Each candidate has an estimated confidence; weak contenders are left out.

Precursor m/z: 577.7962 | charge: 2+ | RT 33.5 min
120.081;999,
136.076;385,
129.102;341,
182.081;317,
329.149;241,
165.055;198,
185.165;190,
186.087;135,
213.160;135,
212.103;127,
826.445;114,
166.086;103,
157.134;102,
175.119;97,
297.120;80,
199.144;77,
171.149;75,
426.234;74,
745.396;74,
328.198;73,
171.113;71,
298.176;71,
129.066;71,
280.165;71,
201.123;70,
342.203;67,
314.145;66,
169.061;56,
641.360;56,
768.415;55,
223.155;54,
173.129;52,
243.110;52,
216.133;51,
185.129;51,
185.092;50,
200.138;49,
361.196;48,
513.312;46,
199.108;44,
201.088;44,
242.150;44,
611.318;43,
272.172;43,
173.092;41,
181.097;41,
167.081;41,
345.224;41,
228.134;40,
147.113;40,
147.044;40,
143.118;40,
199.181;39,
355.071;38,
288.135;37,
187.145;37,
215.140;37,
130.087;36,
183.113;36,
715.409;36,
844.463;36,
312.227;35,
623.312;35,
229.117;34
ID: KSPSIQGQFY
ID confidence: 0.99
Chemical formula: C53H79N13O16
Monoisotopic mass: 1153.5768 Da
Precursor error: +0.9 ppm
Matched intensity: 43%
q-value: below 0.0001
Observed mass: 1153.578 Da
Peptide ends: one end was not made by the enzyme
Order taken from the database: K1-S2, P3-I5, G7-Q8
Annotated peaks: 182.08 y1, 329.15 y2, 216.13 b2, 513.31 b5, 641.36 b6, 826.45 b8, 199.11 b2-NH3, 280.17 int(PSI-H2O), 298.18 int(PSI), 314.15 int(QGQ), 426.23 int(PSIQ), 611.32 int(PSIQGQ), 120.08 imm(F), 136.08 imm(Y)

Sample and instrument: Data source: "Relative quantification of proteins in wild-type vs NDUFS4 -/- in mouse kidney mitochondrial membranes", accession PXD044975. The sample is from Mus musculus. Conditions of this sample: material: kidney mitochondrial membranes; genotype: Ndufs4 knockout (-/-); health: Leigh syndrome model; time: age 4-5 weeks. For digestion, trypsin was used. Recorded with HCD fragmentation (instrument: Q Exactive HF).